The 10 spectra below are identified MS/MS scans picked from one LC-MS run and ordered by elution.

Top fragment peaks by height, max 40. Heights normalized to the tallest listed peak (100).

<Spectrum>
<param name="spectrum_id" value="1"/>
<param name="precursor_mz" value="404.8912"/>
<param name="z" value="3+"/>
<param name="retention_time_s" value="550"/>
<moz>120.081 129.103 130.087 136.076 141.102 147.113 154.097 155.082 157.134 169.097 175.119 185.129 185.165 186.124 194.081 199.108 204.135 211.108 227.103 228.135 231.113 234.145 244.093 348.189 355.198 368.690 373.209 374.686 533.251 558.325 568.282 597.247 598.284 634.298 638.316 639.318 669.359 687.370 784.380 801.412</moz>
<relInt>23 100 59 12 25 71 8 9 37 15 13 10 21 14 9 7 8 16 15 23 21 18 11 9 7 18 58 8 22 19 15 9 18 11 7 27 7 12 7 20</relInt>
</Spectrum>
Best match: VQALNEGKPEK
P(correct): 99%
Other possibilities: none close
Explained intensity: 50% | Bond coverage: 6 of 10 | Neutral mass: 1211.652 Da | Order taken from the database: V1-Q2, A3-L4, G7-K8, P9-E10
Marked peaks: 129.103 [y1-H2O], 147.113 [y1], 130.087 [y1-NH3], 373.209 [y3], 228.135 [b2], 801.412 [y7], 558.325 [y5], 211.108 [b2-NH3], 687.370 [y6], 669.359 [y6-H2O], 784.380 [y7-NH3], 355.198 [y3-H2O], 638.316 [b6-NH3]

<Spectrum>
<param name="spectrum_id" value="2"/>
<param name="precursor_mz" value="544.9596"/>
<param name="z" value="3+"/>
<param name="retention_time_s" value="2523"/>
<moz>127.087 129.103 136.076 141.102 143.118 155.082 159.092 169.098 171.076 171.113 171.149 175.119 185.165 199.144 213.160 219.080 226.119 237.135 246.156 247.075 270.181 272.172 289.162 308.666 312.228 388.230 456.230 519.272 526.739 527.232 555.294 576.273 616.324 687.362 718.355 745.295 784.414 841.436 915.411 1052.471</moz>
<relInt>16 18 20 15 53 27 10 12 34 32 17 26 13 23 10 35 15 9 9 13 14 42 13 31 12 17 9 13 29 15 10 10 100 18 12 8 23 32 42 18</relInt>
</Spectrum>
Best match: AVVVIVHGLC(cam)EHSGR
P(correct): 99%
Other possibilities: none close
Explained intensity: 28% | Bond coverage: 7 of 14 | Neutral mass: 1631.857 Da | Order taken from the database: A1-V2, V4-I5, G8-E11, H12-G14
Marked peaks: 143.118 [a2], 915.411 [y8], 171.113 [b2], 526.739 [y9 2+], 175.119 [y1], 1052.471 [y9], 270.181 [b3], 312.228 [VVI internal], 576.273 [y10 2+], 456.230 [y4]

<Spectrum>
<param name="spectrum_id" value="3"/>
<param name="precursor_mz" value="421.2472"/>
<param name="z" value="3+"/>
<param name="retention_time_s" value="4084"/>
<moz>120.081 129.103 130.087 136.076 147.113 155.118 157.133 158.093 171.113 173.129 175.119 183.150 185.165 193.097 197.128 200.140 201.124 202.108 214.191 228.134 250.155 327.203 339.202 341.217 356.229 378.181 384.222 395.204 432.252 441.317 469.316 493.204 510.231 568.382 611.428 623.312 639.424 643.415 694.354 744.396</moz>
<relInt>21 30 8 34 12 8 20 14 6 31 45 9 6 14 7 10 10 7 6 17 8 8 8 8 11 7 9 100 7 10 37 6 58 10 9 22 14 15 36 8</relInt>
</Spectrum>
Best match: KLNLVALDGYR
P(correct): 99%
Other possibilities: none close
Explained intensity: 67% | Bond coverage: 7 of 10 | Neutral mass: 1260.720 Da | Order taken from the database: K1-N3, G9-Y10
Marked peaks: 395.204 [y3], 510.231 [y4], 175.119 [y1], 469.316 [b4], 694.354 [y6], 136.076 [Y immonium], 623.312 [y5], 228.134 [LN internal], 158.093 [y1-NH3], 639.424 [b6], 356.229 [b3], 568.382 [b5], 441.317 [a4], 200.140 [LN-CO internal], 611.428 [a6], 327.203 [NLV internal], 339.202 [b3-NH3], 341.217 [LNL internal], 378.181 [y3-NH3], 493.204 [y4-NH3], 214.191 [a2], 171.113 [VA internal]

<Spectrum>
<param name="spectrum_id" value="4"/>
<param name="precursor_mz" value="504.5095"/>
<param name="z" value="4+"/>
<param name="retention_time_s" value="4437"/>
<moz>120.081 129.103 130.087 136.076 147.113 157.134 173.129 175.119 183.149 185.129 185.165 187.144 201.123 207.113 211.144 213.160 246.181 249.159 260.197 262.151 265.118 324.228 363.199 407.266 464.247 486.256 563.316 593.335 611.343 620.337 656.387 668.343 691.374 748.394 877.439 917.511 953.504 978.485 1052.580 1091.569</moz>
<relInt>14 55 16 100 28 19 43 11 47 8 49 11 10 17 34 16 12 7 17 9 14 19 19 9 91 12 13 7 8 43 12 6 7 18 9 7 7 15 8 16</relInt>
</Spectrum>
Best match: LAYEDTGYGKWEDKVIK
P(correct): 90%
Other possibilities: none close
Explained intensity: 29% | Bond coverage: 4 of 16 | Neutral mass: 2014.009 Da | Order taken from the database: L1-A2, Y3-K10, W11-V15
Marked peaks: 136.076 [Y immonium], 129.103 [y1-H2O], 147.113 [y1], 157.134 [a2], 260.197 [y2], 130.087 [y1-NH3], 185.129 [b2], 917.511 [y7]

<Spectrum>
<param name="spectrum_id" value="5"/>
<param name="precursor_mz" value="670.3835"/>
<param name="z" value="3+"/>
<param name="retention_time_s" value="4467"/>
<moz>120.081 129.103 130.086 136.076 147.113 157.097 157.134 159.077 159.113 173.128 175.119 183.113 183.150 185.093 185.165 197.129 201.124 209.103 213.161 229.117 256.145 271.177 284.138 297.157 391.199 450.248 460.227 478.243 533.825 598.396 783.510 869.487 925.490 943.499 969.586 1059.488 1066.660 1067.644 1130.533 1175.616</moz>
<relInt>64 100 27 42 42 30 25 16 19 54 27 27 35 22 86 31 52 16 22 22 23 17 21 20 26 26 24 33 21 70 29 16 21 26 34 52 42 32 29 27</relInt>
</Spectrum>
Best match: SPVGHPGPLTPWGKPALGLK
P(correct): 90%
Other possibilities: none close
Explained intensity: 42% | Bond coverage: 8 of 19 | Neutral mass: 2008.129 Da | Order taken from the database: S1-P2, V3-H5, P6-T10, G13-K14, P15-L17, G18-L19
Marked peaks: 129.103 [y1-H2O], 598.396 [y6], 1066.660 [y10], 147.113 [y1], 969.586 [y9], 478.243 [b5], 157.097 [a2], 783.510 [y8], 130.086 [y1-NH3], 450.248 [a5], 943.499 [b10], 460.227 [b5-H2O], 185.093 [b2], 925.490 [b10-H2O], 533.825 [y10 2+], 159.113 [y3 2+]

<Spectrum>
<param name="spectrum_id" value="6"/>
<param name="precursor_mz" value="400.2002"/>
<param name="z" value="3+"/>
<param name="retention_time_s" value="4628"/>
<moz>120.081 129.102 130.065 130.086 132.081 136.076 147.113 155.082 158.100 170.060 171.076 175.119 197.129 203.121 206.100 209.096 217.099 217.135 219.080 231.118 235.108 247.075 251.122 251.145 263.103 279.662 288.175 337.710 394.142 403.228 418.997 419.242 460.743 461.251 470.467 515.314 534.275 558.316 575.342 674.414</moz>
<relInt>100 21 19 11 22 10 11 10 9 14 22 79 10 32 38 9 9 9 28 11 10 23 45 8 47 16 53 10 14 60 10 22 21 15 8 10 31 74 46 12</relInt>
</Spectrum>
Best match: MFDMVPFRR
P(correct): 99%
Other possibilities: none close
Explained intensity: 72% | Bond coverage: 6 of 8 | Neutral mass: 1197.579 Da | Order taken from the database: P6-R8
Marked peaks: 120.081 [F immonium], 175.119 [y1], 558.316 [y4-NH3], 403.228 [y6 2+], 288.175 [y4 2+], 263.103 [FD internal], 575.342 [y4], 251.122 [a2], 203.121 [MV-CO internal], 534.275 [y8 2+], 219.080 [DM-CO internal], 247.075 [DM internal], 460.743 [y7 2+], 279.662 [y4-NH3 2+], 394.142 [b3], 674.414 [y5], 231.118 [MV internal], 337.710 [y5 2+], 235.108 [FD-CO internal], 197.129 [VP internal]

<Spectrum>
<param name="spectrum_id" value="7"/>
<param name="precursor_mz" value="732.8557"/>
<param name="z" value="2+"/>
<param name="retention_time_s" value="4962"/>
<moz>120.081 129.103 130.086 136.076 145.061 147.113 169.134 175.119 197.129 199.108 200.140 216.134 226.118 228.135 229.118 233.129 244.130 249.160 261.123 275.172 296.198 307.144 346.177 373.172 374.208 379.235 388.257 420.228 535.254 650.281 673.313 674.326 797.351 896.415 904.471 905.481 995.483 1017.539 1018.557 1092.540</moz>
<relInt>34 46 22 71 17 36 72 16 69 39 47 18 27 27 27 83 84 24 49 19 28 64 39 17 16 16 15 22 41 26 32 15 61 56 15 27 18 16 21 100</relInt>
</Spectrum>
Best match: SGVEPVVFDDIC(cam)K
P(correct): 99%
Other possibilities: none close
Explained intensity: 60% | Bond coverage: 11 of 12 | Neutral mass: 1463.697 Da | Order taken from the database: S1-G2
Marked peaks: 1092.540 [y9], 244.130 [b3], 169.134 [PV-CO internal], 197.129 [PV internal], 307.144 [y2], 797.351 [y6], 896.415 [y7], 129.103 [y1-H2O], 535.254 [y4], 147.113 [y1], 120.081 [F immonium], 296.198 [PVV internal], 226.118 [b3-H2O], 229.118 [VE internal], 650.281 [y5], 420.228 [y3], 130.086 [y1-NH3], 216.134 [a3], 995.483 [y8], 373.172 [b4], 145.061 [b2]

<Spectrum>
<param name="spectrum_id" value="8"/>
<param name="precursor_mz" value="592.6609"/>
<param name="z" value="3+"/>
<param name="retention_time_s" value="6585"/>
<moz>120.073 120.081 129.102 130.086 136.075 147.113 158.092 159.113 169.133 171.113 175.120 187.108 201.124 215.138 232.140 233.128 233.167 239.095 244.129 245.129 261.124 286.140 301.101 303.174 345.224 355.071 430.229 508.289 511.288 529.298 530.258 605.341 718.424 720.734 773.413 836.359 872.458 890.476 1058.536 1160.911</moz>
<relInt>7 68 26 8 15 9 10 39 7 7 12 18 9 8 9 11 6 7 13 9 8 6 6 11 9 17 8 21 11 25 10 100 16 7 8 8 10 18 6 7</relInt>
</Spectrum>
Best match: SVDKVPFLGDLPYLGR
P(correct): 99%
Other possibilities: none close
Explained intensity: 77% | Bond coverage: 11 of 15 | Neutral mass: 1774.961 Da | Order taken from the database: S1-V2, D3-K4, P6-F7, G9-D10
Marked peaks: 605.341 [y5], 120.081 [F immonium], 159.113 [a2], 529.298 [b5], 508.289 [y4], 890.476 [y8], 187.108 [b2], 718.424 [y6], 136.075 [Y immonium], 244.129 [DK internal], 175.120 [y1], 511.288 [b5-H2O], 233.128 [PY-CO internal], 303.174 [y5 2+], 158.092 [y1-NH3], 530.258 [PFLGD internal], 872.458 [y8-H2O], 345.224 [y3], 245.129 [PF internal], 232.140 [y2], 430.229 [b4], 261.124 [PY internal], 773.413 [b7], 171.113 [LG internal], 286.140 [LGD internal]

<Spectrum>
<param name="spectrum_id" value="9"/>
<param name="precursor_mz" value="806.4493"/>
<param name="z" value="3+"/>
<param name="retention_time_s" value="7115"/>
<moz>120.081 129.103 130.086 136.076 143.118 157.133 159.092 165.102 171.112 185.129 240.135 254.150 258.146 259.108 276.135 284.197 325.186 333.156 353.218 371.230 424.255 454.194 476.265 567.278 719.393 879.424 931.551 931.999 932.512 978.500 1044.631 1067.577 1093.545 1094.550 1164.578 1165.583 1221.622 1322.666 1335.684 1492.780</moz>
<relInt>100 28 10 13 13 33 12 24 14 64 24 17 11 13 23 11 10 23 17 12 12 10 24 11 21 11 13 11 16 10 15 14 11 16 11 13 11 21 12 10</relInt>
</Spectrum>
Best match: LAVGTIASVLAVTDKVTELTC(cam)GAK
P(correct): 90%
Other possibilities: none close
Explained intensity: 36% | Bond coverage: 8 of 23 | Neutral mass: 2416.326 Da | Order taken from the database: L1-A2, G4-I6, A7-L10, A11-V12, D14-K15, T17-K24
Marked peaks: 185.129 [b2], 157.133 [a2], 129.103 [y1-H2O], 1322.666 [y12], 1067.577 [y21 2+], 424.255 [b5-H2O], 371.230 [VGTI internal], 931.999 [y18 2+], 1221.622 [y11], 284.197 [b3], 879.424 [y8], 258.146 [y3-NH3], 1492.780 [y14], 978.500 [y9], 130.086 [y1-NH3]

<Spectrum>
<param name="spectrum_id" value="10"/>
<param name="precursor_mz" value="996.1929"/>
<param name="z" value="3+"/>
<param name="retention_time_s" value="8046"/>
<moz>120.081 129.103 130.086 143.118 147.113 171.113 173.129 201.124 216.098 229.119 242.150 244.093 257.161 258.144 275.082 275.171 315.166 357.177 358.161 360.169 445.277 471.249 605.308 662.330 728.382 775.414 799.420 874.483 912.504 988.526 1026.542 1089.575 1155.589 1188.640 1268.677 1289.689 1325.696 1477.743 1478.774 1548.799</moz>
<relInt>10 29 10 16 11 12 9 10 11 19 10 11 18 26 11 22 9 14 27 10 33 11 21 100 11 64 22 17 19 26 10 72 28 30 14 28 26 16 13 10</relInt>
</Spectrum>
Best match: LDELKEALNEIGIAGMTVTNVLGC(cam)GIQK
P(correct): 99%
Other possibilities: none close
Explained intensity: 95% | Bond coverage: 23 of 27 | Neutral mass: 2985.557 Da | Order taken from the database: L1-D2, K5-E6, G15-M16, G25-I26
Marked peaks: 662.330 [y6], 1089.575 [y10], 775.414 [y7], 445.277 [y4], 1188.640 [y11], 129.103 [y1-H2O], 1289.689 [y12], 1155.589 [b10], 358.161 [b3], 1325.696 [b12], 258.144 [y2-NH3], 988.526 [y9], 275.171 [y2], 799.420 [b7], 605.308 [y5], 912.504 [b8], 229.119 [b2], 257.161 [y2-H2O], 874.483 [y8], 143.118 [IG-CO internal], 1477.743 [y14], 357.177 [LNE internal], 1268.677 [b11], 171.113 [IG internal], 471.249 [b4], 147.113 [y1], 275.082 [GC(cam)G internal], 244.093 [NE internal], 216.098 [TN internal], 728.382 [b6], 242.150 [IQ internal], 201.124 [a2], 1548.799 [y15], 130.086 [y1-NH3], 1026.542 [b9], 315.166 [VTN internal]

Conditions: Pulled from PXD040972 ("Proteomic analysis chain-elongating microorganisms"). A chain-elongating enrichment culture dominated by Clostridium kluyveri was grown in batch bioreactors with ethanol as the only substrate (or with added acetate or butyrate) to test whether the catabolic stoichiometry shifts, for example to direct ethanol-to-hexanoate conversion. Whole-cell shotgun proteomics compared biomass from the inoculum with samples taken at the start of later metabolic phases of the ethanol-only batch, each injected in technical replicate. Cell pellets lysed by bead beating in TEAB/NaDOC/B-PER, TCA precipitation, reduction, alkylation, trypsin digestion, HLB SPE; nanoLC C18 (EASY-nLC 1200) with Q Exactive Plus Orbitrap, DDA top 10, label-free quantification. Sample details: organism: Clostridium kluyveri-dominated enrichment culture; material: cell pellet; medium: mineral medium. The digestion used trypsin. Method used for fragmentation: HCD.